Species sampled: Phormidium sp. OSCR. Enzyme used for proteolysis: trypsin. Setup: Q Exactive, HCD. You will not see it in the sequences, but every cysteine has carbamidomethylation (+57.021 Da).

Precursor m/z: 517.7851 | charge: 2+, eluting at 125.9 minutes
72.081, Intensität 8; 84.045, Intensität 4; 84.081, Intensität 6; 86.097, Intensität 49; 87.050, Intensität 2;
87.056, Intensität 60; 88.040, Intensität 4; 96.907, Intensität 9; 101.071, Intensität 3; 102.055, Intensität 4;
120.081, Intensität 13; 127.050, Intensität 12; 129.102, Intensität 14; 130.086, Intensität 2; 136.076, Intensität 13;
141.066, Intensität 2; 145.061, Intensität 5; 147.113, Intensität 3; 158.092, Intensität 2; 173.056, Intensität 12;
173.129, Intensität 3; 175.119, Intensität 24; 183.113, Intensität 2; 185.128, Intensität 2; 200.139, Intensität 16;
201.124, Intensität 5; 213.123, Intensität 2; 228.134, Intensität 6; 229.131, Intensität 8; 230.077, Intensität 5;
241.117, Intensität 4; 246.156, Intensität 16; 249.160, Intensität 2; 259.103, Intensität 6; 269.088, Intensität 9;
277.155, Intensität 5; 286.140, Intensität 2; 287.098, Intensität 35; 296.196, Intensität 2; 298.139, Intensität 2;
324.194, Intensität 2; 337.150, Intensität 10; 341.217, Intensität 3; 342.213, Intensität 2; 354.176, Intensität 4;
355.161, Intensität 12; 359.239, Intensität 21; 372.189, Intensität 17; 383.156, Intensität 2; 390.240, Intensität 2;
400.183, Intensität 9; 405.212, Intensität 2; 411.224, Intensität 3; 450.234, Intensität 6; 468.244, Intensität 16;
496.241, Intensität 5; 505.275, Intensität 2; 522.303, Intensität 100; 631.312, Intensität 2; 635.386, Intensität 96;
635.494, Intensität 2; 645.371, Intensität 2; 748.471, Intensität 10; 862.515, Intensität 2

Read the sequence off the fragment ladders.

The precursor appears at m/z 517.7851 with charge 2+; its neutral mass is 1033.556 Da.

We read the y series from the C-terminus, starting from water plus a proton (19.018):
y1 175.119: +156.101 = R
y2 246.156: +71.037 = A
y3 359.239: +113.083 = L/I
y4 522.303: +163.064 = Y
y5 635.386: +113.083 = L/I
y6 748.471: +113.085 = L/I
y7 862.515: +114.044 = N
Delta mass, final y ion to intact peptide (MH+): 172.05 = a gap that may be D + G (this step gives no order)

b ladder as read from the N-terminus, with a proton (1.007) as the base:
b2 173.056: +172.049 = a gap that may be D + G (this step gives no order)
b3 287.098: +114.042 = N
b4 400.183: +113.085 = L/I

That gives {172.049}NLLYLAR; these steps do not settle the rest. L = Leu or Ile.

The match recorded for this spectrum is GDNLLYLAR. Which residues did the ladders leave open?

- GD: calculated 172.048, observed 172.049
The whole peptide comes to 1033.556 Da, against 1033.556 measured.

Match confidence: near certain
Assignments: [(86.097, "immonium L/I"), (87.056, "immonium N"), (88.040, "immonium D"), (136.076, "immonium Y"), (145.061, "a2"), (158.092, "y1-NH3"), (173.056, "b2"), (175.119, "y1"), (185.128, "internal LA"), (200.139, "internal NL-CO"), (228.134, "internal NL"), (229.131, "y2-NH3"), (230.077, "internal DN"), (246.156, "y2"), (249.160, "internal LY-CO"), (259.103, "a3"), (269.088, "b3-H2O"), (277.155, "internal LY"), (287.098, "b3"), (341.217, "internal NLL"), (342.213, "y3-NH3"), (359.239, "y3"), (372.189, "a4"), (383.156, "b4-NH3"), (390.240, "internal LLY"), (400.183, "b4"), (496.241, "b5-NH3"), (505.275, "y4-NH3"), (522.303, "y4"), (635.386, "y5"), (748.471, "y6"), (862.515, "y7")]